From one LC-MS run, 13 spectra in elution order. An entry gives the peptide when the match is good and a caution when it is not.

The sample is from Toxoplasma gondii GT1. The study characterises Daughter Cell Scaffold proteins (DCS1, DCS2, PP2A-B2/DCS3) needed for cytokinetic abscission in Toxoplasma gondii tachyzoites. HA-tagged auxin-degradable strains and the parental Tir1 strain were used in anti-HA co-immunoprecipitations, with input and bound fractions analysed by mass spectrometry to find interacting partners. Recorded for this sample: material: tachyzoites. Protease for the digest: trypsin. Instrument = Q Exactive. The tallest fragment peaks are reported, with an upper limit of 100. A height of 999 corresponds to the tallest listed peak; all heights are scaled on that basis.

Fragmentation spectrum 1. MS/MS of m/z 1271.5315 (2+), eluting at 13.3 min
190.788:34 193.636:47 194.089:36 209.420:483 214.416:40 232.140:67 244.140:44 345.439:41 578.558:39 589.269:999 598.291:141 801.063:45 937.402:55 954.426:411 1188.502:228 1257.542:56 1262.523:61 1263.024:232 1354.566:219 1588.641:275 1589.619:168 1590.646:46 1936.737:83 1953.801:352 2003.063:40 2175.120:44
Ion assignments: {"y2": 232.14, "y6": 589.27, "y13": 1188.50, "y18": 1588.64, "b2": 244.14, "b5": 598.29, "b9": 954.43, "b14": 1354.57, "b21": 1953.80, "b9-NH3": 937.40, "precursor-H2O^2+": 1262.52, "precursor-NH3^2+": 1263.02}
Peptide candidates:
  RSPQEPSGDGGGNDAGNNAGN[Deamidated]GGNEGR	0.60

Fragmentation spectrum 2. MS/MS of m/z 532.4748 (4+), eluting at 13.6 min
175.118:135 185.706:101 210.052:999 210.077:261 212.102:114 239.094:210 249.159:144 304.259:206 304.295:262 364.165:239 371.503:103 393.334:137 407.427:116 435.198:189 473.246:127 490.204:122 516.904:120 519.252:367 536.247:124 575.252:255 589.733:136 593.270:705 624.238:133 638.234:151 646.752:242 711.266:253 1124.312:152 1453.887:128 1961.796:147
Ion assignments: {"y3": 364.17, "y4": 435.20, "y5": 536.25, "y6": 593.27, "b10^2+": 589.73, "b11^2+": 646.75, "b12^2+": 711.27, "y6-H2O": 575.25, "b11-NH3^2+": 638.23}
Peptide candidates:
  C[Carbamidomethyl]GVHHYHGDN[Deamidated]NELGTAC[Carbamidomethyl]GK	0.50
  C[Carbamidomethyl]GVHHYHGDNN[Deamidated]ELGTAC[Carbamidomethyl]GK	0.30
These differ only in where the modification sits.

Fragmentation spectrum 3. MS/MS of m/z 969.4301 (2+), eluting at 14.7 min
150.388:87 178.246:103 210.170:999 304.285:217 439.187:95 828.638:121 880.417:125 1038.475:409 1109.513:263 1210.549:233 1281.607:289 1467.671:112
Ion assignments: {"y9": 880.42, "y11": 1038.48, "y12": 1109.51, "y13": 1210.55, "y14": 1281.61}
Peptide candidates:
  GNN[Deamidated]GGAGGAATAGTSSQTGASSR	0.50
  GN[Deamidated]NGGAGGAATAGTSSQTGASSR	0.10

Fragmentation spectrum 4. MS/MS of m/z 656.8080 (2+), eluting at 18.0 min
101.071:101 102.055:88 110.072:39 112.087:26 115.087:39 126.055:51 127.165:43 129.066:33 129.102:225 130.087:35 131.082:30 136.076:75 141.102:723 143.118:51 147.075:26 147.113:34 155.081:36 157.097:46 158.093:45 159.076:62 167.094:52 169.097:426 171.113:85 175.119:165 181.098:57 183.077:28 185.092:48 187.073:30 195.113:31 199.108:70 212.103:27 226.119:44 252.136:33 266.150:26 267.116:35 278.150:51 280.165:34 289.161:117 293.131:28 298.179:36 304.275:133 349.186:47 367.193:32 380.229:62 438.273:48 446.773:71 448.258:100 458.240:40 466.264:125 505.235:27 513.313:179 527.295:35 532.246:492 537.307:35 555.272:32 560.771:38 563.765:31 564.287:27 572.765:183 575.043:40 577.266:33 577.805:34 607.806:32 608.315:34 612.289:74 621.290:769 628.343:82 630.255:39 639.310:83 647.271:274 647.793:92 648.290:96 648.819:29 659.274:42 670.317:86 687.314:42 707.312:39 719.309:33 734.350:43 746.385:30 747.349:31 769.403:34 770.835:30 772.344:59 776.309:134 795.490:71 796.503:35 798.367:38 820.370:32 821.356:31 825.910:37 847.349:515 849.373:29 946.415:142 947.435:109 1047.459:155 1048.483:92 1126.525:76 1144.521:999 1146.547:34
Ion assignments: {"y1": 175.12, "y2": 289.16, "y5": 532.25, "y6": 647.27, "y7": 776.31, "y8": 847.35, "y9": 946.42, "y10": 1047.46, "y11": 1144.52, "y11^2+": 572.77, "y12^2+": 621.29, "b2": 169.10, "b3": 266.15, "b4": 367.19, "b5": 466.26, "b6": 537.31, "y1-NH3": 158.09, "y6-NH3": 630.26, "y11-H2O": 1126.53, "y11-H2O^2+": 563.77, "y12-H2O^2+": 612.29, "b4-H2O": 349.19, "b5-H2O": 448.26, "b9-H2O": 820.37, "b9-NH3": 821.36, "a2": 141.10, "a5": 438.27, "precursor-H2O^2+": 647.79, "precursor-NH3^2+": 648.29, "internal-VA-CO": 143.12, "internal-GE-CO": 159.08, "internal-VA": 171.11, "internal-PT-H2O": 181.10, "internal-GE": 187.07, "internal-PP": 195.11, "internal-PT": 199.11, "imm E": 102.06, "imm R-NH3": 112.09}
Peptide candidates:
  APPTVAEN[Deamidated]GGENR	0.99
PTMs: deamidation on N8; Precursor mass error: -3.1 ppm; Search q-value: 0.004

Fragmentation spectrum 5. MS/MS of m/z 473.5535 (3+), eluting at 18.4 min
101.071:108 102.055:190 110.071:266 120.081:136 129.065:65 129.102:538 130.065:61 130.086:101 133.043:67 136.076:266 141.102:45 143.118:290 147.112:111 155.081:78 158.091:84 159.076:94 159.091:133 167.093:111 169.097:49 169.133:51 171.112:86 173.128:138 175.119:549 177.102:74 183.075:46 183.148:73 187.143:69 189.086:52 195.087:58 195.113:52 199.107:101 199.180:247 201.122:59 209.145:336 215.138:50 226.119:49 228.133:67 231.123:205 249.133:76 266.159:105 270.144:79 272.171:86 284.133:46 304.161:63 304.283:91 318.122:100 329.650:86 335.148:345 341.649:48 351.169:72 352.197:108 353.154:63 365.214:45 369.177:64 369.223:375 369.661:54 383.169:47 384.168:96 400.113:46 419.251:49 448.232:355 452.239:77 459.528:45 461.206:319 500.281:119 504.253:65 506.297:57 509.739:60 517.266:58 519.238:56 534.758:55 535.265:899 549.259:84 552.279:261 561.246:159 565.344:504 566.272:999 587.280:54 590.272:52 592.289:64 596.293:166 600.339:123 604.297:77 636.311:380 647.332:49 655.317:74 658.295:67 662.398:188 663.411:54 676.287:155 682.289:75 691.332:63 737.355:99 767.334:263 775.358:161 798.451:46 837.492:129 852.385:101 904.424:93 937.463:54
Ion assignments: {"y1": 175.12, "y2": 335.15, "y3": 448.23, "y4": 535.27, "y5": 636.31, "y6": 737.36, "y7": 852.39, "b2": 266.16, "b3": 452.24, "b4^2+": 284.13, "b5": 682.29, "b5^2+": 341.65, "y1-NH3": 158.09, "y2-NH3": 318.12, "b2-NH3": 249.13, "b4-H2O": 549.26, "b6-H2O^2+": 383.17, "imm H": 110.07, "imm C(cam)": 133.04, "imm W": 159.09}
Peptide candidates:
  KHWN[Deamidated]DTTSIC[Carbamidomethyl]R	0.98
PTMs: deamidation on N4 and carbamidomethylation on C10; Precursor mass error: -1.5 ppm; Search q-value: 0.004

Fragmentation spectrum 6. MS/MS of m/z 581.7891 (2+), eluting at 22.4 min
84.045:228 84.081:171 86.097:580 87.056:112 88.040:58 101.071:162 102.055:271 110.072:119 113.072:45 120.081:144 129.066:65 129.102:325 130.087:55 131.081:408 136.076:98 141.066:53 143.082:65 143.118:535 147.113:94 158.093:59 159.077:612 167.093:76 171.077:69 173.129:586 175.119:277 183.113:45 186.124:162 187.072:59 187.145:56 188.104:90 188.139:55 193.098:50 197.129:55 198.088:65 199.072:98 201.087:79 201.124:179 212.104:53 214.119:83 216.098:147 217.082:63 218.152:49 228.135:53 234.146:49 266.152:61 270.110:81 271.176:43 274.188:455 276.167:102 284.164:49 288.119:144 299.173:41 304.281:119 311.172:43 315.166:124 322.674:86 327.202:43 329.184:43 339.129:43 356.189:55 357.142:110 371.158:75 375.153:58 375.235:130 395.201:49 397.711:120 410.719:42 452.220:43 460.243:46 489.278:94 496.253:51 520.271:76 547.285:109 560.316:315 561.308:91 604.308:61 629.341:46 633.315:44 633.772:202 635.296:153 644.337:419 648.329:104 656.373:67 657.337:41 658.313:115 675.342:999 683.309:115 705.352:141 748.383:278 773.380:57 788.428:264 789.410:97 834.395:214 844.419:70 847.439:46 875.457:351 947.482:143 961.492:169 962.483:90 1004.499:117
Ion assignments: {"y1": 175.12, "y2": 276.17, "y3": 375.24, "y4": 489.28, "y5": 560.32, "y6": 675.34, "y7": 788.43, "y8": 875.46, "y9": 1004.50, "b2": 159.08, "b3": 288.12, "b4": 375.15, "y1-NH3": 158.09, "y6-H2O": 657.34, "y6-NH3": 658.31, "b2-H2O": 141.07, "b3-H2O": 270.11, "b4-H2O": 357.14, "a2": 131.08, "internal-NVT": 315.17, "imm E-H2O": 84.05, "imm L/I": 86.10, "imm N": 87.06, "imm E": 102.06}
Peptide candidates:
  SAESLN[Deamidated]ANVTR	0.95
PTMs: deamidation on N6; Precursor mass error: +0.9 ppm; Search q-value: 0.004

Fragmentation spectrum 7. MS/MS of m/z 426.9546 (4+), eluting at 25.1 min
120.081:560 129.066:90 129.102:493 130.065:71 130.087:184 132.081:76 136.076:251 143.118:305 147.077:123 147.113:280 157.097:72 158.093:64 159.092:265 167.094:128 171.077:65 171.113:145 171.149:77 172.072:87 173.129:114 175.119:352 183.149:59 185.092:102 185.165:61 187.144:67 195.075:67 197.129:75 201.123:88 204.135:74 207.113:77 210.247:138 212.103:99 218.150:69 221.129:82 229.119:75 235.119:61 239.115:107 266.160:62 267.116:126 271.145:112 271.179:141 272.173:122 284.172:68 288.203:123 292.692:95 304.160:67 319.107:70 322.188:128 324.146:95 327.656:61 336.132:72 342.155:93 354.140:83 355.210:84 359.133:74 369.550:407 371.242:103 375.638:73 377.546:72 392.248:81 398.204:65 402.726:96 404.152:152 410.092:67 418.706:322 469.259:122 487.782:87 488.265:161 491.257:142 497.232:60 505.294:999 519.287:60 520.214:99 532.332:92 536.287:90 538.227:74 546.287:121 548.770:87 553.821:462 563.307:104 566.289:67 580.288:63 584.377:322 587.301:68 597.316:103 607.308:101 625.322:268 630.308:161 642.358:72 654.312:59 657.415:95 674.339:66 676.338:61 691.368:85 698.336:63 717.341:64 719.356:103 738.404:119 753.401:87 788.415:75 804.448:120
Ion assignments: {"y1": 147.11, "y2": 284.17, "y4": 488.27, "y5": 625.32, "y6": 738.40, "y8^2+": 491.26, "y9^2+": 548.77, "y12^2+": 676.34, "b3": 354.14, "b5": 538.23, "y1-H2O": 129.10, "y1-NH3": 130.09, "y2-H2O": 266.16, "b3-H2O": 336.13, "b5-H2O": 520.21, "imm F": 120.08, "imm W": 159.09}
Peptide candidates:
  DTHPSAN[Deamidated]GWIHGFHK	0.98
PTMs: deamidation on N7; Precursor mass error: +5.2 ppm; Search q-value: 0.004

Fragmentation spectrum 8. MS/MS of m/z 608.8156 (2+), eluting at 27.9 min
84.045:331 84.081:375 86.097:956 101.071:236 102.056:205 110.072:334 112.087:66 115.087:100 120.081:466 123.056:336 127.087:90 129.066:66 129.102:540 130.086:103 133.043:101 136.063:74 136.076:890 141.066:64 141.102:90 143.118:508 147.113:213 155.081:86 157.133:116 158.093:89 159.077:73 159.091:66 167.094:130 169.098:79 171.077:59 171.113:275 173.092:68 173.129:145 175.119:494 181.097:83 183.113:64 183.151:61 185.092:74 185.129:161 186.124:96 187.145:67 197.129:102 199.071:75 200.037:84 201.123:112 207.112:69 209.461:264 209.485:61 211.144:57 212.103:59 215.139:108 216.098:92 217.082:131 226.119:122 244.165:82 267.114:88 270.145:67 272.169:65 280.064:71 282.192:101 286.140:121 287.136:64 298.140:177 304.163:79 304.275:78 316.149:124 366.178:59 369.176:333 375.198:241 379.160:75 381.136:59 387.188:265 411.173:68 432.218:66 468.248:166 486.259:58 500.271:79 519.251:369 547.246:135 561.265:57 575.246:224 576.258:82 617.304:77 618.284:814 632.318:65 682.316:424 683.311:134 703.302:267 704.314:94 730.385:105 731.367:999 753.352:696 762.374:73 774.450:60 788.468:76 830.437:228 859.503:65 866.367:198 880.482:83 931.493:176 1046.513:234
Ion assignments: {"y1": 175.12, "y2": 304.16, "y3": 375.20, "y5": 561.27, "y6": 618.28, "y7": 731.37, "y8": 830.44, "y9": 931.49, "y10": 1046.51, "b2": 171.11, "b3": 286.14, "b4": 387.19, "b5": 486.26, "y1-NH3": 158.09, "y2-NH3": 287.14, "b4-H2O": 369.18, "b5-H2O": 468.25, "a2": 143.12, "internal-VDT-H2O": 298.14, "internal-VDT": 316.15, "imm E-H2O": 84.05, "imm L/I": 86.10, "imm E": 102.06, "imm R-NH3": 112.09}
Peptide candidates:
  AVDTVLGAN[Deamidated]AER	0.98
PTMs: deamidation on N9; Precursor mass error: +5.8 ppm; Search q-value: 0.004

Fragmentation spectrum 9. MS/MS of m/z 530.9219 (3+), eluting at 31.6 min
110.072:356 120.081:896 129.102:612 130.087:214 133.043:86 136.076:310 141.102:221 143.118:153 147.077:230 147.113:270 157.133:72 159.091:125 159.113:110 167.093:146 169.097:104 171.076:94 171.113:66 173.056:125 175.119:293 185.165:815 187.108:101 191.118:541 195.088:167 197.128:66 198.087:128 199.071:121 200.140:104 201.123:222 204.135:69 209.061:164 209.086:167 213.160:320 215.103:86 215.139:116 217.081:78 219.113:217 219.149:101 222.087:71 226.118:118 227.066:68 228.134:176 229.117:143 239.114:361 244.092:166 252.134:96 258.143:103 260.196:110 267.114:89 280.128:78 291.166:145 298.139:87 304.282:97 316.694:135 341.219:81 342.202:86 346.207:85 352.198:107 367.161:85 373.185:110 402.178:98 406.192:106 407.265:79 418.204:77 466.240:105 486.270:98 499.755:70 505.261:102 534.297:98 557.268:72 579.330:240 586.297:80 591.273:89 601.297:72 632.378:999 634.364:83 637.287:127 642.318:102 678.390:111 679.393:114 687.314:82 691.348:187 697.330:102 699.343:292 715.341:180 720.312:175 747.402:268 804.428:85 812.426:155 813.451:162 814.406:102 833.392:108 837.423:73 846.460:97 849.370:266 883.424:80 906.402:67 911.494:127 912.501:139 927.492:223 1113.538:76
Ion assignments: {"y1": 147.11, "y3": 346.21, "y6": 691.35, "y7": 804.43, "y9^2+": 499.76, "y10": 1113.54, "y10^2+": 557.27, "y11^2+": 637.29, "b2": 219.11, "y1-H2O": 129.10, "y1-NH3": 130.09, "y2-NH3": 258.14, "a2": 191.12, "imm H": 110.07, "imm F": 120.08, "imm C(cam)": 133.04}
Peptide candidates:
  AFVC[Carbamidomethyl]N[Deamidated]GHIMVDAQK	0.90
PTMs: carbamidomethylation on C4 and deamidation on N5; Precursor mass error: +6.8 ppm; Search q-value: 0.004

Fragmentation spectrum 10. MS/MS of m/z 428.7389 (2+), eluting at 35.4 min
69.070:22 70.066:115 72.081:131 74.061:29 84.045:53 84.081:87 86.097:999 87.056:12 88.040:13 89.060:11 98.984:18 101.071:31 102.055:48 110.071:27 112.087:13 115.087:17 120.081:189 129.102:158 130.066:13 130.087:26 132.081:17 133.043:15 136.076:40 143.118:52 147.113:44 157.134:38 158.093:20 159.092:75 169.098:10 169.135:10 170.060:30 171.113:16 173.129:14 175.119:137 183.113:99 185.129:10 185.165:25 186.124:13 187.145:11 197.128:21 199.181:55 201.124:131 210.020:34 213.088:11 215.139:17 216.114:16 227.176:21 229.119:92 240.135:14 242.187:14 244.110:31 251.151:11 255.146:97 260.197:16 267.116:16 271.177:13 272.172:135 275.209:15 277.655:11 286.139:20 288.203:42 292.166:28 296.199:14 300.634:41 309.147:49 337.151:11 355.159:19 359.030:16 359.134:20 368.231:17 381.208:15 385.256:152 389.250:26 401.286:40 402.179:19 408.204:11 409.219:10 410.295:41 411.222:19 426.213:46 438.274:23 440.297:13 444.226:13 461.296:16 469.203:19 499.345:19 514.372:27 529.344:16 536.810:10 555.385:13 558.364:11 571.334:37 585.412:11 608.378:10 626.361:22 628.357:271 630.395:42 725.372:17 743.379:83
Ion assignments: {"y1": 175.12, "y2": 272.17, "y3": 385.26, "y4": 571.33, "y5": 628.36, "y6": 743.38, "b2": 229.12, "b3": 286.14, "y1-NH3": 158.09, "y2-NH3": 255.15, "y3-NH3": 368.23, "y4-NH3^2+": 277.66, "a2": 201.12, "internal-GW-CO": 216.11, "internal-GW": 244.11, "internal-N[Deamidated]GW": 359.13, "imm P": 70.07, "imm L/I": 86.10, "imm R-NH3": 112.09, "imm W": 159.09}
Peptide candidates:
  LN[Deamidated]GWLPR	0.99
PTMs: deamidation on N2; Precursor mass error: +3.5 ppm; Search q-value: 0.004

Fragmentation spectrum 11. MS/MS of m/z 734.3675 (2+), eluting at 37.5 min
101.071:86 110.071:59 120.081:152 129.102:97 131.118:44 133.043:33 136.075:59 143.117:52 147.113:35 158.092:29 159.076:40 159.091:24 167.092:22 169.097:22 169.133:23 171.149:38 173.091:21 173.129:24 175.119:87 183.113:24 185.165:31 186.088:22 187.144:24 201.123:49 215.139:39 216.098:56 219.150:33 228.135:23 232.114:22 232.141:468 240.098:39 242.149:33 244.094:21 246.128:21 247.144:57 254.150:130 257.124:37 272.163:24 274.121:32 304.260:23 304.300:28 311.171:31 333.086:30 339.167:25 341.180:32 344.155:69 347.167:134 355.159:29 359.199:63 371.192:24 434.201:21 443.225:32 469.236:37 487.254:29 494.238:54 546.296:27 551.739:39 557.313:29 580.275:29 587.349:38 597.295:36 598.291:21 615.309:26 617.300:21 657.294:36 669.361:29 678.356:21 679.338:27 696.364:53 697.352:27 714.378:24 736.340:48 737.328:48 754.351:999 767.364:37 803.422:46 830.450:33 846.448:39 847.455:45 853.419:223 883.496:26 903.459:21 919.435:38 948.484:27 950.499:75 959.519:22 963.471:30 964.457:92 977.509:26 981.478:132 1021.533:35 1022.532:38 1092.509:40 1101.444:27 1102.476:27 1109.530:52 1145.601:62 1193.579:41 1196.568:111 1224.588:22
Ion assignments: {"y1": 175.12, "y2": 232.14, "y3": 347.17, "y4": 494.24, "y5": 657.29, "y6": 754.35, "y7": 853.42, "y8": 981.48, "y9": 1109.53, "y10": 1196.57, "b2": 159.08, "b3": 272.16, "b5": 487.25, "b6": 615.31, "b7": 714.38, "y1-NH3": 158.09, "y6-NH3": 737.33, "y8-NH3": 964.46, "y9-NH3": 1092.51, "b3-H2O": 254.15, "b4-H2O": 341.18, "b5-H2O": 469.24, "b6-H2O": 597.30, "b7-H2O": 696.36, "b7-NH3": 697.35, "internal-LS-CO": 173.13, "internal-LS-H2O": 183.11, "internal-TL-CO": 187.14, "internal-LS": 201.12, "internal-TL": 215.14, "internal-SQ": 216.10, "internal-QV": 228.14, "internal-QQ": 257.12, "internal-SQQ": 344.16, "internal-SQQV": 443.23, "imm Q": 101.07, "imm F": 120.08, "imm Y": 136.08}
Peptide candidates:
  GTLSQQVPYFN[Deamidated]GR	0.99
PTMs: deamidation on N11; Precursor mass error: +3.4 ppm; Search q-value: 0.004

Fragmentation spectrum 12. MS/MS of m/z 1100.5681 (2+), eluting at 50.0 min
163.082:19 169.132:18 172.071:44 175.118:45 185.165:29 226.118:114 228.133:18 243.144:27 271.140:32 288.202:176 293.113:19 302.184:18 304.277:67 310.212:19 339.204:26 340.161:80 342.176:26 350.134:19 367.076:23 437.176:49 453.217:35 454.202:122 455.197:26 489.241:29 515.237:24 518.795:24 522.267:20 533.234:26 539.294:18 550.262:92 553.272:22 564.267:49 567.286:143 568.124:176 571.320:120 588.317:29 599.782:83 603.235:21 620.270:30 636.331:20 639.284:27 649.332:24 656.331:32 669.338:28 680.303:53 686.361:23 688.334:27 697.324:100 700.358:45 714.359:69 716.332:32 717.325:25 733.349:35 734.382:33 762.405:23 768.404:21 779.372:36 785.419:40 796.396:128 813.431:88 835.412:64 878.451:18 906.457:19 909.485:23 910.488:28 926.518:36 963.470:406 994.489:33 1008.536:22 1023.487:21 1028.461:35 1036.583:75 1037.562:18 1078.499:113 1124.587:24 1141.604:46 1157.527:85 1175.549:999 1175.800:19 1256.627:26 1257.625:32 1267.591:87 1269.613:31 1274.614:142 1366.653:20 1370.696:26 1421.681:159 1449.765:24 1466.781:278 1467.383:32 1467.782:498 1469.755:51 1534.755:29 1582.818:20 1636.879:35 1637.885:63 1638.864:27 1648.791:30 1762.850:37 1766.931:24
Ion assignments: {"y1": 175.12, "y2": 288.20, "y5": 571.32, "y6": 700.36, "y7": 813.43, "y8": 926.52, "y11": 1257.63, "y12": 1370.70, "y13": 1467.78, "y13^2+": 734.38, "y15": 1637.89, "y16": 1766.93, "b2": 172.07, "b3": 271.14, "b6": 620.27, "b7": 733.35, "b12": 1274.61, "y10-H2O": 1124.59, "y13-H2O": 1449.77, "b6-NH3": 603.24, "b7-NH3": 716.33, "a3": 243.14, "internal-YEG": 350.13}
Peptide candidates:
  GNVYEGIPLDQ[Deamidated]SILEPADLR	0.45
  GNVYEGIPLDQSILEPADLR at M+1	0.30
The extra dalton could be deamidation or an isotope peak.

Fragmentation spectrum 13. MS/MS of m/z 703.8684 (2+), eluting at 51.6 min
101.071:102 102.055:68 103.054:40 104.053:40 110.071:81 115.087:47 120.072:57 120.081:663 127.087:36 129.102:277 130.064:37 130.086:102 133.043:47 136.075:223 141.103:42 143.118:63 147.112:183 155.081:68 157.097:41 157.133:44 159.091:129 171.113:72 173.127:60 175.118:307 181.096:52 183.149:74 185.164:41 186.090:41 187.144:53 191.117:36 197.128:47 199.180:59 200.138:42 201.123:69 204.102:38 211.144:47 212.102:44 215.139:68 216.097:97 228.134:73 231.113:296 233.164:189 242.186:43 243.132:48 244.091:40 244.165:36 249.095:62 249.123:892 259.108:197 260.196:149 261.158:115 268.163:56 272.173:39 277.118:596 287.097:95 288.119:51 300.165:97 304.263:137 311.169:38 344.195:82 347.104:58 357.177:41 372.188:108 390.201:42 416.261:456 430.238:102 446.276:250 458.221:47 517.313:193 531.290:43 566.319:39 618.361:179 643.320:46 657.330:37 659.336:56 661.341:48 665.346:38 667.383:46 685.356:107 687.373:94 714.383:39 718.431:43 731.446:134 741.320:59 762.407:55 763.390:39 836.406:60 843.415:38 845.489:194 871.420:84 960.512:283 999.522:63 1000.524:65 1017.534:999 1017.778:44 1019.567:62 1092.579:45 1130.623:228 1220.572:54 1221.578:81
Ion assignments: {"y1": 147.11, "y2": 260.20, "y3": 446.28, "y4": 517.31, "y5": 618.36, "y6": 731.45, "y7": 845.49, "y8": 960.51, "y9": 1017.53, "y10": 1130.62, "b2": 277.12, "b3": 390.20, "y1-H2O": 129.10, "y1-NH3": 130.09, "y2-H2O": 242.19, "y9-H2O": 999.52, "b2-H2O": 259.11, "b3-H2O": 372.19, "a1": 102.06, "a2": 249.12, "internal-IG-CO": 143.12, "internal-IG": 171.11, "internal-LT-CO": 187.14, "internal-LT-H2O": 197.13, "internal-NL-CO": 200.14, "internal-LT": 215.14, "internal-NL": 228.13, "internal-FI-CO": 233.16, "internal-FI": 261.16, "internal-GN[Deamidated]N": 287.10, "imm F": 120.08, "imm W": 159.09, "y9-H2O isotope": 1000.52}
Peptide candidates:
  EFIGN[Deamidated]NLTAWLK	0.95
PTMs: deamidation on N5; Precursor mass error: -1.4 ppm; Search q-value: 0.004